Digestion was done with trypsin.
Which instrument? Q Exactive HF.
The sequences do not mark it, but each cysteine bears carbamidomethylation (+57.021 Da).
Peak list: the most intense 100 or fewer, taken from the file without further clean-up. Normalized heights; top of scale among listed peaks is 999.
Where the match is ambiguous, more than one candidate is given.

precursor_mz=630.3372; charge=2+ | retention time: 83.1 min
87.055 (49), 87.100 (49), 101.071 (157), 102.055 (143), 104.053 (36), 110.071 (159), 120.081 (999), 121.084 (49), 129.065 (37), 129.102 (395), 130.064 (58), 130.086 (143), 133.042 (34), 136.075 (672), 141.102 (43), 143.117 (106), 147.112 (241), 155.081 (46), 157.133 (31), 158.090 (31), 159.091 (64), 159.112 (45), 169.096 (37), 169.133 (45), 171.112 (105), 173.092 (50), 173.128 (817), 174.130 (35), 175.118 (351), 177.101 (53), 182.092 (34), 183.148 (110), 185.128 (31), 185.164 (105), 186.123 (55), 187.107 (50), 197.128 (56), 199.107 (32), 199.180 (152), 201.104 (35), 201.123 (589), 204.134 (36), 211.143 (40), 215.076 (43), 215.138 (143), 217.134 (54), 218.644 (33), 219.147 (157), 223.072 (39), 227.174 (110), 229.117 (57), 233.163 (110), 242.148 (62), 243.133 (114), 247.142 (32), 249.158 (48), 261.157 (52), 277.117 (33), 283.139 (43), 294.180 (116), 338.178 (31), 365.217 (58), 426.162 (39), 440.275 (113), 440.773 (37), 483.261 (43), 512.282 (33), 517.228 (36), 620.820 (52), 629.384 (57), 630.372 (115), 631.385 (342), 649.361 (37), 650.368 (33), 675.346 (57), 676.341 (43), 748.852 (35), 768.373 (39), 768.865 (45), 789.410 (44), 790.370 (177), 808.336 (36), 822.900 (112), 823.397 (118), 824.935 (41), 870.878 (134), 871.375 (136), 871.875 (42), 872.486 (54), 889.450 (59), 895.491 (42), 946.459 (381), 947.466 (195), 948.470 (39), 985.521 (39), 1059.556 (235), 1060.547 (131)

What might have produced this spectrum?
SLLGVDYFAFK
Confidence in the match: almost certain

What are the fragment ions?
Imm-F 120.08; a2 173.13; Imm-Y 136.08; b2 201.12; y1-H2O 129.10; y8 946.46; y1 147.11; y9 1059.56; y8 M+1 947.47; y6 790.37; int. LL-CO 199.18; y1-NH3 130.09; y2 294.18; int. LL 227.17; int. LG-CO 143.12; int. LG 171.11; y7 889.45; y3 365.22; y5 675.35; Imm-F M+1 121.08; int. DYF 426.16; y8 M+2 948.47; a2 M+1 174.13; y4 512.28; y5^2 338.18

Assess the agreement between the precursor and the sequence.
Calculated m/z: 630.3372; error: +0.1 ppm.